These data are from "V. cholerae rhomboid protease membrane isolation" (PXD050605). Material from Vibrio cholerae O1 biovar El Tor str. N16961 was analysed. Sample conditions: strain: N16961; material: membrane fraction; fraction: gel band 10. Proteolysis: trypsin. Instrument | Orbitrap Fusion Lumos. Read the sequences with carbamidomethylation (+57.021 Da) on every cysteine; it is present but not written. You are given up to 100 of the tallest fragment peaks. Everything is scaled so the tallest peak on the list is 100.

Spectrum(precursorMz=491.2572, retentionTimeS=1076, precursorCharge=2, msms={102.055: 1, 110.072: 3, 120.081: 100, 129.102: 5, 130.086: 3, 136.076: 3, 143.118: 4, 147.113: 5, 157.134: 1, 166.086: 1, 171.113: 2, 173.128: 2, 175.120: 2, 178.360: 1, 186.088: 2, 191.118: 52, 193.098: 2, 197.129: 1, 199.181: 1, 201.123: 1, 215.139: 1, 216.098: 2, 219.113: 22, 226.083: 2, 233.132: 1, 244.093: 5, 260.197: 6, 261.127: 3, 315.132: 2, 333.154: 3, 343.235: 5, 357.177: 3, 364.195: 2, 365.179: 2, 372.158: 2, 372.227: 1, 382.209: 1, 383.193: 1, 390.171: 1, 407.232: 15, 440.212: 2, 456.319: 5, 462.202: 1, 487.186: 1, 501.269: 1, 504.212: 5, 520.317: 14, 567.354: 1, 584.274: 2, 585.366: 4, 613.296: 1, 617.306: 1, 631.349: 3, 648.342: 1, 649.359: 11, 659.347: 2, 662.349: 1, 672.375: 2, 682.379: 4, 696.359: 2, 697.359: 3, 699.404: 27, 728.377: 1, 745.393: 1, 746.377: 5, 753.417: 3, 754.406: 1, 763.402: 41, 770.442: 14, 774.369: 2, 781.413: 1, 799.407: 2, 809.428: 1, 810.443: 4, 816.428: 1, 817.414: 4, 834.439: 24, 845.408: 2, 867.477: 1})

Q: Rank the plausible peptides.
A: FANEIM[+15.9949]LK
Confidence in the match: secure, 99%

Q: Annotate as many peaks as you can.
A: 147.11 y(1), 260.20 y(2), 407.23 y(3), 520.32 y(4), 649.36 y(5), 763.40 y(6), 382.21 y(6)++, 834.44 y(7), 219.11 b(2), 333.15 b(3), 462.20 b(4), 129.10 y(1)-H2O, 130.09 y(1)-NH3, 343.24 y(3)-CH4SO, 456.32 y(4)-CH4SO, 631.35 y(5)-H2O, 699.40 y(6)-CH4SO, 745.39 y(6)-H2O, 746.38 y(6)-NH3, 770.44 y(7)-CH4SO, 816.43 y(7)-H2O, 817.41 y(7)-NH3, 191.12 a(2), 186.09 internal-AN, 216.10 internal-NE-CO, 226.08 internal-NE-H2O, 233.13 internal-IM[+15.9949]-CO, 244.09 internal-NE, 261.13 internal-IM[+15.9949], 315.13 internal-ANE, 357.18 internal-NEI, 372.16 internal-EIM[+15.9949]-H2O, 390.17 internal-EIM[+15.9949], 504.21 internal-NEIM[+15.9949], 102.06 imm. E, 120.08 imm. F